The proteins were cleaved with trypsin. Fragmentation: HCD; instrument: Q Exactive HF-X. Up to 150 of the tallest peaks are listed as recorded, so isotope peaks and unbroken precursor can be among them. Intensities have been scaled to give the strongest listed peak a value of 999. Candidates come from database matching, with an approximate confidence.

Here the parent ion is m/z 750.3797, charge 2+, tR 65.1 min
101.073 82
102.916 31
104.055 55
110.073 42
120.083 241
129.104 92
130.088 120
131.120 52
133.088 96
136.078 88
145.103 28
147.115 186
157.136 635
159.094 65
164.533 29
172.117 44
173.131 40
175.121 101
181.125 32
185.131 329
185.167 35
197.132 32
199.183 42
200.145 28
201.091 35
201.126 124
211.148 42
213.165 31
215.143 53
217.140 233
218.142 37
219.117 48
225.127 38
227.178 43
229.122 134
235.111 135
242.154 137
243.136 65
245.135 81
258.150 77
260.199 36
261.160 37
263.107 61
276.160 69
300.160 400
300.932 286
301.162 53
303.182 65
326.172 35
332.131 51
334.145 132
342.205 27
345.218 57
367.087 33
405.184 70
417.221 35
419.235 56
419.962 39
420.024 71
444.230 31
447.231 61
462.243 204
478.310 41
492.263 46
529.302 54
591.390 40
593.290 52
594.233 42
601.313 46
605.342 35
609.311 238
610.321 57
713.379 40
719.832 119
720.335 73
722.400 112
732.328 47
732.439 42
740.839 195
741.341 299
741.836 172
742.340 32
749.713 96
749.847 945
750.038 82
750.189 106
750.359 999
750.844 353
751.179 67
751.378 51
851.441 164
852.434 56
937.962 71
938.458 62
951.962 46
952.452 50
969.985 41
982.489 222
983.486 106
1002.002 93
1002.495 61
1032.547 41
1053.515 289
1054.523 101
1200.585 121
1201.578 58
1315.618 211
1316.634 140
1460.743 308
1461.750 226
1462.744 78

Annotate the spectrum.
147.115 -> y1, 276.160 -> y2, 462.243 -> y3, 609.311 -> y4, 722.400 -> y5, 851.441 -> y6, 982.489 -> y7, 1053.515 -> y8, 1200.585 -> y9, 1315.618 -> y10, 185.131 -> b2, 300.160 -> b3, 447.231 -> b4, 129.104 -> y1-H2O, 130.088 -> y1-NH3, 258.150 -> y2-H2O, 444.230 -> y3-H2O, 417.221 -> y6-H2O++, 157.136 -> a2, 419.235 -> a4, 201.126 -> int(LD-CO), 215.143 -> int(EI-CO), 219.117 -> int(FA), 225.127 -> int(EI-H2O), 229.122 -> int(LD), 235.111 -> int(DF-CO), 243.136 -> int(EI), 263.107 -> int(DF), 332.131 -> int(AME), 334.145 -> int(DFA), 104.055 -> imm M, 120.083 -> imm F, 159.094 -> imm W, 301.162 -> b3 isotope, 983.486 -> y7 isotope, 1054.523 -> y8 isotope, 1201.578 -> y9 isotope

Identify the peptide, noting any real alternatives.
ALDFAMEIFWEK (0.99)